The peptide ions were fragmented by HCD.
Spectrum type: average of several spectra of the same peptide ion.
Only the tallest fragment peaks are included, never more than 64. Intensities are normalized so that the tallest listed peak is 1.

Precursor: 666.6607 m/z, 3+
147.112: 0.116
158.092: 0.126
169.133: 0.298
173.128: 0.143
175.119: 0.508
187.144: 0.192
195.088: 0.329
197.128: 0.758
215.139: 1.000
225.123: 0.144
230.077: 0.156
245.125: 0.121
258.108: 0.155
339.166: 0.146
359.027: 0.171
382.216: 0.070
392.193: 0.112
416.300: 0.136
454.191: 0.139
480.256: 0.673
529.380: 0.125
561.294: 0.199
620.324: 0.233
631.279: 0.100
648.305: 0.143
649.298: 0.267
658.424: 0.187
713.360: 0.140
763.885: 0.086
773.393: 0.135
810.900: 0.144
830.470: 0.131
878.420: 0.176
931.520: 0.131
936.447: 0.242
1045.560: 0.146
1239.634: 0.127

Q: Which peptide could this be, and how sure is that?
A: EINDTWGHNTGDEILRK (confident, 99%)

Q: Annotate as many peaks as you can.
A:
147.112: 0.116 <y1>
158.092: 0.126 <?>
169.133: 0.298 <?>
173.128: 0.143 <?>
175.119: 0.508 <?>
187.144: 0.192 <?>
195.088: 0.329 <?>
197.128: 0.758 <?>
215.139: 1.000 <a2>
225.123: 0.144 <b2-H2O>
230.077: 0.156 <?>
245.125: 0.121 <?>
258.108: 0.155 <?>
339.166: 0.146 <b3-H2O>
359.027: 0.171 <?>
382.216: 0.070 <?>
392.193: 0.112 <?>
416.300: 0.136 <y3>
454.191: 0.139 <b4-H2O>
480.256: 0.673 <?>
529.380: 0.125 <y4>
561.294: 0.199 <?>
620.324: 0.233 <y11²⁺>
631.279: 0.100 <?>
648.305: 0.143 <?>
649.298: 0.267 <?>
658.424: 0.187 <y5>
713.360: 0.140 <y12²⁺>
763.885: 0.086 <y13²⁺>
773.393: 0.135 <?>
810.900: 0.144 <?>
830.470: 0.131 <y7>
878.420: 0.176 <y15²⁺>
931.520: 0.131 <y8>
936.447: 0.242 <?>
1045.560: 0.146 <y9>
1239.634: 0.127 <y11>

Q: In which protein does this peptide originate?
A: Diguanylate cyclase DosC (dosC, P0AA89), residues 339 to 355.

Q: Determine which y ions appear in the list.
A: y1, y3, y4, y5, y7, y8, y9, y11, y12, y13 and y15.

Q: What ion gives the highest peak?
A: That peak, m/z 215.139, is a2: the first 2 residues (EI), charge 1+, minus CO.

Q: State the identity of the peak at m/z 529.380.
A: Ion: y4. m/z: 529.380. Corresponds to the last 4 residues (ILRK), charge 1+.